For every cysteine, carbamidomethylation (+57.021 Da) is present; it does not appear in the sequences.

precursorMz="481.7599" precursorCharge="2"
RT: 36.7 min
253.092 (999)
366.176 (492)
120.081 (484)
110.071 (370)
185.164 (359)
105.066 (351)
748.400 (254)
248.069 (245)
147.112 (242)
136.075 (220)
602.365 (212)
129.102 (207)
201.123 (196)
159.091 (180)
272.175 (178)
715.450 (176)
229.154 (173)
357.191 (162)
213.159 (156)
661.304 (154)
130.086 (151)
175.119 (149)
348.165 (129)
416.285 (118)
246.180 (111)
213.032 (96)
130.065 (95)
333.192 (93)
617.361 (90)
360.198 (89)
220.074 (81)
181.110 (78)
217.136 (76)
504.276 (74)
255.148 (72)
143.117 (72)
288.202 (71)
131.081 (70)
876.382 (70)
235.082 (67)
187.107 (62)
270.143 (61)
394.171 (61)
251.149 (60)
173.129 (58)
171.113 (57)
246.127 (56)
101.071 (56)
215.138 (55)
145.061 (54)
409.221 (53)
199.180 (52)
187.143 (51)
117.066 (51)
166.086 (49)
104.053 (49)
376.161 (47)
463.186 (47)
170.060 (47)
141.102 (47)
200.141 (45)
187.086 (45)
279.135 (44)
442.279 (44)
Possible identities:
- SCIWGIVK	0.99
Formula: C44H71N11O11S | Calculated mass: 961.5055 Da | Intensity explained: 21% | Bonds covered: 5 of 7 | Neutral mass: 961.505 Da | Order taken from the database: S1-C2, G5-I6
Assigned peaks:
* 129.102 = y1-H2O
* 130.086 = y1-NH3
* 147.112 = y1
* 159.091 = W immonium
* 220.074 = a2
* 229.154 = y2-NH3
* 246.180 = y2
* 248.069 = b2
* 416.285 = y4
* 602.365 = y5
* 715.450 = y6

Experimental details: Species: Arabidopsis thaliana. Proteins were proteolysed with trypsin. Which instrument and fragmentation? LTQ and HCD.